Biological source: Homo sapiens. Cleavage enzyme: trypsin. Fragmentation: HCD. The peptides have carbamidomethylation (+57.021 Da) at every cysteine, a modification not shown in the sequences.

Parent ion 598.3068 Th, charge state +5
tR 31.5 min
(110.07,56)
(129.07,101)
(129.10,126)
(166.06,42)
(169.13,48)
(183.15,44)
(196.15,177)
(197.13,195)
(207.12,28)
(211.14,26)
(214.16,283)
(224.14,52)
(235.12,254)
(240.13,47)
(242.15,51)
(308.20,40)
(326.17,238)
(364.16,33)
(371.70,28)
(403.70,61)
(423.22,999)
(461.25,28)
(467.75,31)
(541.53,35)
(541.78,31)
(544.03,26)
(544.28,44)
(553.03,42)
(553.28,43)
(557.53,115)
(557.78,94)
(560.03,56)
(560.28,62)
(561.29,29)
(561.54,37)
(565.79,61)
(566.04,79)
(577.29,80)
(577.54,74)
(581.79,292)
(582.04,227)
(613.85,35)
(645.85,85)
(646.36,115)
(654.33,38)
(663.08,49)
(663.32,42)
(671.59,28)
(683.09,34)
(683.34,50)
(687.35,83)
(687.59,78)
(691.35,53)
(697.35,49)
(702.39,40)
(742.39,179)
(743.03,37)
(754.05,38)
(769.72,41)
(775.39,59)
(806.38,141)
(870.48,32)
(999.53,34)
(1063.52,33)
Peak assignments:
110.07	imm. H
214.16	a(2)+
224.14	b(2)-H2O+
242.15	b(2)+
308.20	int IPP
326.17	int PLD
364.16	int PHE
371.70	y(7)-CH4SO++
403.70	y(7)++
423.22	int PPLD
461.25	y(4)+
467.75	y(8)++
544.28	y(5)-CH4SO+
581.79	y(10)++
613.85	y(11)-CH4SO++
645.85	y(11)++
646.36	b(6)-H2O+
654.33	y(18)+++
697.35	y(19)+++
702.39	y(12)++
742.39	y(7)-CH4SO+
743.03	y(20)+++
775.39	y(21)+++
806.38	y(7)+
870.48	y(8)-CH4SO+
999.53	y(9)-CH4SO+
1063.52	y(9)+
ID: QIPPLDPHENGNNGTIKVEKPTM[Oxidation]QASR
Estimated confidence: fairly high
Alternative assignments: none close
Elemental formula: C126H207N39O43S
Calculated monoisotopic mass: 2986.4931 Da
Precursor error: +1.5 ppm
Explained intensity: 54%
Protein: Ras-related protein Rab-31 (RAB31, Q13636)
Measured neutral mass: 2986.498 Da